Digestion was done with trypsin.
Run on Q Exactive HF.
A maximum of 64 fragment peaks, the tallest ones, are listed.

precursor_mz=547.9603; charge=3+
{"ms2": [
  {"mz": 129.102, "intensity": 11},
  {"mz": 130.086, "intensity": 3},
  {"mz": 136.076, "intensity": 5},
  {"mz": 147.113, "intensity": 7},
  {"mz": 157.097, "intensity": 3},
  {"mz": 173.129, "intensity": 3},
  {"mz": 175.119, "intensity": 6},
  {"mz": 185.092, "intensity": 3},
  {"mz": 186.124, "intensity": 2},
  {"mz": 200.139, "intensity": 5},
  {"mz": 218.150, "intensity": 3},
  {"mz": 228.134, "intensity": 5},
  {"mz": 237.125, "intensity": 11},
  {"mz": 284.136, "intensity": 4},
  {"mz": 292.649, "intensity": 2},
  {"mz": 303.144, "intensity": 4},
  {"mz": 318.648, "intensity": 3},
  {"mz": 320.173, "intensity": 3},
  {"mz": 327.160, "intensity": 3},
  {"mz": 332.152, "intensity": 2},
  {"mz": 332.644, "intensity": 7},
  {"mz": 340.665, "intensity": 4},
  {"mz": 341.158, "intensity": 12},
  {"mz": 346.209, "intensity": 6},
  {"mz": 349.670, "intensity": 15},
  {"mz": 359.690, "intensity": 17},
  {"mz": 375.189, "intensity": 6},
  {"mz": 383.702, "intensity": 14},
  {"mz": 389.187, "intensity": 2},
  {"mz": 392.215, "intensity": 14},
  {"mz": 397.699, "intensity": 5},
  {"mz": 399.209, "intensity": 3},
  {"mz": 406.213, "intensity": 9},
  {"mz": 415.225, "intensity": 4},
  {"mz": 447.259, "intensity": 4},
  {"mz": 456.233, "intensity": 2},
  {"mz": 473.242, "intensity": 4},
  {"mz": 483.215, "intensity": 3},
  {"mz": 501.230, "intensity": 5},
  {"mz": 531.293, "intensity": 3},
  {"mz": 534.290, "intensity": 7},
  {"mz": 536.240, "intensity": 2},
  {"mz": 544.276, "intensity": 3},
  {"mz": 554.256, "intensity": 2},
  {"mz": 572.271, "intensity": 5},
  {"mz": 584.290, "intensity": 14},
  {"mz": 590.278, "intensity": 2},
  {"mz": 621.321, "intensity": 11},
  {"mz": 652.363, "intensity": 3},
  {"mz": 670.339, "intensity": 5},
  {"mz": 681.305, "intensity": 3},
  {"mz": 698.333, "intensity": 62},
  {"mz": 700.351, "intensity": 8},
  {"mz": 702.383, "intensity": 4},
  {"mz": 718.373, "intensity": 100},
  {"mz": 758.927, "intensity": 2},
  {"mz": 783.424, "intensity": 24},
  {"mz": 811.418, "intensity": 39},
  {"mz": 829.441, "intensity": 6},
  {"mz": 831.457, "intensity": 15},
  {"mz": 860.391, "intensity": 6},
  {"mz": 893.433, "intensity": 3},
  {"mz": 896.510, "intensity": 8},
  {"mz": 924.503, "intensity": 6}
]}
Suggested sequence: GGRGAGQNIIPSSTGAAK
Estimated confidence: firm
Lower-ranked matches: none found
Formula: C67H116N24O24
Theoretical neutral mass: 1640.8594 Da
Precursor mass error: -0.2 ppm
Explained intensity: 74%
Bonds covered: 12 of 17
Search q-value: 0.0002
Observed mass: 1640.859 Da
Fragment assignments: 147.113 -> y1 | 218.150 -> y2 | 346.209 -> y4 | 447.259 -> y5 | 534.290 -> y6 | 621.321 -> y7 | 718.373 -> y8 | 359.690 -> y8 2+ | 831.457 -> y9 | 399.209 -> b5 | 456.233 -> b6 | 584.290 -> b7 | 292.649 -> b7 2+ | 698.333 -> b8 | 349.670 -> b8 2+ | 811.418 -> b9 | 406.213 -> b9 2+ | 924.503 -> b10 | 129.102 -> y1-H2O | 130.086 -> y1-NH3 | 200.139 -> y2-H2O | 284.136 -> b7-NH3 2+ | 681.305 -> b8-NH3 | 340.665 -> b8-H2O 2+ | 341.158 -> b8-NH3 2+ | 397.699 -> b9-NH3 2+ | 670.339 -> a8 | 783.424 -> a9 | 896.510 -> a10 | 157.097 -> int(PS-CO) | 185.092 -> int(PS) | 228.134 -> int(NI) | 501.230 -> int(PSSTGA)